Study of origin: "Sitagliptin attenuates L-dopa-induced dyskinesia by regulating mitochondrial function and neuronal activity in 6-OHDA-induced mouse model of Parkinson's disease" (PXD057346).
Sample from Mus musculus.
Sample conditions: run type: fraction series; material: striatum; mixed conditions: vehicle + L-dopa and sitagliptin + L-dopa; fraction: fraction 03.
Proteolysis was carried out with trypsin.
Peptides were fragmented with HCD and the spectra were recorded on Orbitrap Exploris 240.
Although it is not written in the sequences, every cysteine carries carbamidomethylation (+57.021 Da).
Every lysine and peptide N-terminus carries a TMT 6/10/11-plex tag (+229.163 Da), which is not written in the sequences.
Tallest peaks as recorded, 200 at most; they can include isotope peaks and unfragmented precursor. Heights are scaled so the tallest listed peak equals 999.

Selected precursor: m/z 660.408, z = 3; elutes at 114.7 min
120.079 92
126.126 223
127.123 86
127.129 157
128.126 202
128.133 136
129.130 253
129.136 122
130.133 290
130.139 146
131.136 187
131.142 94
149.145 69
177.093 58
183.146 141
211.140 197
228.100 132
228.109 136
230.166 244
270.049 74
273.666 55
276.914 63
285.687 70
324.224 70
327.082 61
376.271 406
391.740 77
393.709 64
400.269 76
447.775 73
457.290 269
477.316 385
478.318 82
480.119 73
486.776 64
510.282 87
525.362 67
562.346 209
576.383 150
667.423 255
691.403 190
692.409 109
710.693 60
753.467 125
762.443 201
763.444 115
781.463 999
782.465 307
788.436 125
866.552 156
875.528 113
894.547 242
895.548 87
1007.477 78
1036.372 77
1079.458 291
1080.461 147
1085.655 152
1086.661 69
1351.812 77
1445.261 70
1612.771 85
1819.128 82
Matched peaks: 126.126: tag reporter, 127.123: tag reporter, 127.129: tag reporter, 128.126: tag reporter, 128.133: tag reporter, 129.130: tag reporter, 129.136: tag reporter, 130.133: tag reporter, 130.139: tag reporter, 131.136: tag reporter, 131.142: tag reporter, 183.146: internal PL-CO, 211.140: internal PL, 230.166: cleaved tag, 324.224: internal IPL, 376.271: y1, 400.269: b2, 457.290: b3, 477.316: y2, 478.318: y2 isotope, 510.282: internal PLLAD, 576.383: y3, 667.423: b5, 691.403: y4, 692.409: y4 isotope, 753.467: a6, 762.443: y5, 763.444: y5 isotope, 781.463: b6, 782.465: b6 isotope, 866.552: a7, 875.528: y6, 894.547: b7, 895.548: b7 isotope, 1085.655: y8, 1086.661: y8 isotope
Plausible peptides:
1. GLGPLNIPLLADVTK: 99%
PTMs: only the fixed ones | Elemental formula: C86[13C]8H161N19[15N]2O24 | Monoisotopic mass: 1978.2232 Da | Bond coverage: 11 of 14 | Observed mass: 1978.202 Da | Termini: one end was not made by the enzyme | Stretches of unproven order: G1-L2, P4-L5, P8-L9